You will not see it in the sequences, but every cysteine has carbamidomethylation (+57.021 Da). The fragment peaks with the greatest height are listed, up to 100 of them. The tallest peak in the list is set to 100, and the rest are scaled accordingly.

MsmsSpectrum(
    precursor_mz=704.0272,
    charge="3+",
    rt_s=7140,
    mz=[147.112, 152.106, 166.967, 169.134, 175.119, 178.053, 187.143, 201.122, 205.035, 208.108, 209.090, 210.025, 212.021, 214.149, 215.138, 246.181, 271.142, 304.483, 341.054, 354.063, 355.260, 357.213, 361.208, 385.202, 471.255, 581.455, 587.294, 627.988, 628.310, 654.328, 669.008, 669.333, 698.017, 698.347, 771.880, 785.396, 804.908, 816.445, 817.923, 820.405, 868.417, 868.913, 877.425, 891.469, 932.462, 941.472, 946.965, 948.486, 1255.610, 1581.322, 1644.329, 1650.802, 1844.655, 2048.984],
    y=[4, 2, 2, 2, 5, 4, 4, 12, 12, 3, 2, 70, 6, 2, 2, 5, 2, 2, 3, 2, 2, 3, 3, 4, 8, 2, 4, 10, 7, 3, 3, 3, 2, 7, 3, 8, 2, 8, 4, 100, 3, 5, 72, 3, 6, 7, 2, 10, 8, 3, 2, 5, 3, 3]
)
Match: DLKNPMRPPEFPTPWER [fairly high]
PTMs: none
Molecular formula: C96H144N26O26S
Monoisotopic mass: 2109.0466 Da
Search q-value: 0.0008
Neutral mass: 2109.060 Da
Ions assigned: y13(2+) at 820.405, y14(2+) at 877.425, a2 at 201.122, y15(3+) at 627.988, y10 at 1255.610, b4 at 471.255, y6 at 785.396, y15(2+) at 941.472, parent-NH3(3+) at 698.347, y10(2+) at 628.310, y7 at 932.462, y14-NH3(2+) at 868.913, y1 at 175.119, y4 at 587.294, int. PMR at 385.202, b3 at 357.213, y12(2+) at 771.880, y14-H2O(2+) at 868.417, b11-H2O(2+) at 654.328, parent-H2O(3+) at 698.017

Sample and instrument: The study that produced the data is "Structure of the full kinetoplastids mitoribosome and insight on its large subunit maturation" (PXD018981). The study covers Leishmania tarentolae and Trypanosoma cruzi cruzi. Digestion of the proteins employed trypsin. Instrument | Q Exactive.